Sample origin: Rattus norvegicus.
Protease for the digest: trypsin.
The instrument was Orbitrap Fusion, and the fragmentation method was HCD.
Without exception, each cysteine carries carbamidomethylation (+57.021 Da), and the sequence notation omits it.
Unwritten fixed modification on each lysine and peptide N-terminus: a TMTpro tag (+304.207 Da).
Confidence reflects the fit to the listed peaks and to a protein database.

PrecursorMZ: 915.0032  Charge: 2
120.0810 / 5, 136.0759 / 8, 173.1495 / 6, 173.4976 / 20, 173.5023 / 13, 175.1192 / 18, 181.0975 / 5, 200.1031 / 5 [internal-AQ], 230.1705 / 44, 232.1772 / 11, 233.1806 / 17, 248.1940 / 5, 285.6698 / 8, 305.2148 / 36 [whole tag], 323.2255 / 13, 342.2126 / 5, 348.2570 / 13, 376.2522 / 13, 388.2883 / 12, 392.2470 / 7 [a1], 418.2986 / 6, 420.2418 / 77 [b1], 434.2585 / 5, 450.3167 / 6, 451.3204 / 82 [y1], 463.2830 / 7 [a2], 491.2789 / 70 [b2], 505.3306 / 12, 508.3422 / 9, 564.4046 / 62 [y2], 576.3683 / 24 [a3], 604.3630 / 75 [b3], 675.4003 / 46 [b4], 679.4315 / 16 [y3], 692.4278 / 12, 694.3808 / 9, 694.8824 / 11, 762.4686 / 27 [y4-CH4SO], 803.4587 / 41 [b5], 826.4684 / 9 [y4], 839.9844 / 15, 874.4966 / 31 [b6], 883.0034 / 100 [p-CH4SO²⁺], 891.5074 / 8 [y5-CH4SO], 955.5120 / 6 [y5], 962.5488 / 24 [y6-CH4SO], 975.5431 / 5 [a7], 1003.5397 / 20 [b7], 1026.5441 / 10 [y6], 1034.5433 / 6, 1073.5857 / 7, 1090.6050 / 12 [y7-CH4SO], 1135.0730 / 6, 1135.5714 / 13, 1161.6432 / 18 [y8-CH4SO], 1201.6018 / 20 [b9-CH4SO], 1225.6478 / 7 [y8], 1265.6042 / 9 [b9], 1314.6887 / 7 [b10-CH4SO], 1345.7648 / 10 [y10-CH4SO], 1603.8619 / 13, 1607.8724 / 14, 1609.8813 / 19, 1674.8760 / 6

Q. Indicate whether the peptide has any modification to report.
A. Yes, the peptide carries oxidation on M8.

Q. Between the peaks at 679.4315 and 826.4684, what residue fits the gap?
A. Subtraction gives 147.0369, which matches the residue mass of methionine (M) with oxidation (147.0354).

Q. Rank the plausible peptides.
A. DAIAQAEM[Oxidation]DLK
Estimated confidence: 0.99

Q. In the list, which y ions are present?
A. y1, y2, y3, y4, y5, y6 and y8.

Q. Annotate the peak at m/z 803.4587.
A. That peak, m/z 803.4587, is b5: the first 5 residues (DAIAQ), charge 1+.